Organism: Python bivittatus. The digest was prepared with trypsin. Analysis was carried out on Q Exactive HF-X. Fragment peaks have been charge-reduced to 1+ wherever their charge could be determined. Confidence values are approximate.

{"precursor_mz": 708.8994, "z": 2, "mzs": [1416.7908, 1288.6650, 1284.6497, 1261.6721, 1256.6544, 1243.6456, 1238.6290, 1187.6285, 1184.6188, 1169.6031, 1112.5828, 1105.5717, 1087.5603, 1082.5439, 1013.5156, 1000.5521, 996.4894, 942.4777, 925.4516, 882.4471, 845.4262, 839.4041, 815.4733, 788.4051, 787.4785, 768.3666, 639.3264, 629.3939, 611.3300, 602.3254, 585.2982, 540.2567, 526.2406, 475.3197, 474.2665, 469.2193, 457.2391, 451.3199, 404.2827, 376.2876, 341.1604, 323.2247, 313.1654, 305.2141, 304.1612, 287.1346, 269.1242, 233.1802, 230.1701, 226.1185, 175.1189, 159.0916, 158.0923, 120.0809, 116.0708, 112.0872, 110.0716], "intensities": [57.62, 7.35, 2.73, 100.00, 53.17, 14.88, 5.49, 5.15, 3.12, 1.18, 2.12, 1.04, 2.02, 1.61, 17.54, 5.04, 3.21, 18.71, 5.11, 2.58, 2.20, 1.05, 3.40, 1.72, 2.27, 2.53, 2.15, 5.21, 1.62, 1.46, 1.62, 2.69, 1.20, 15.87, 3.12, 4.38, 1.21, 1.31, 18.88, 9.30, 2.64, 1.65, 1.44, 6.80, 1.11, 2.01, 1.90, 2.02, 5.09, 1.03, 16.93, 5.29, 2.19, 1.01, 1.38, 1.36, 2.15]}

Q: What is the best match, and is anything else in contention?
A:
- [+304.2071]-VAPGWQGLER	0.99

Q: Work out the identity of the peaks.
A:
- Imm-R-NH3, 112.0872
- y1-NH3, 158.0923
- Imm-W, 159.0916
- y1, 175.1189
- internal APG, 226.1185
- y2-NH3, 287.1346
- y2, 304.1612
- whole tag, 305.2141
- internal PGW, 341.1604
- a1, 376.2876
- b1, 404.2827
- y4-NH3, 457.2391
- internal PGWQ, 469.2193
- y4, 474.2665
- b2, 475.3197
- internal PGWQG, 526.2406
- y5-NH3, 585.2982
- y5, 602.3254
- b4, 629.3939
- internal PGWQGL, 639.3264
- a5, 787.4785
- y6, 788.4051
- b5, 815.4733
- y7, 845.4262
- y8-NH3, 925.4516
- y8, 942.4777
- y9-NH3, 996.4894
- b7, 1000.5521
- y9, 1013.5156
- p, 1416.7908

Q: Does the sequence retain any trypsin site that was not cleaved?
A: None present.

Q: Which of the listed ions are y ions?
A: y1, y2, y4, y5, y6, y7, y8 and y9.

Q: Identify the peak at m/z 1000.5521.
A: The m/z 1000.5521 peak is b7, meaning the first 7 residues (VAPGWQG), charge 1+.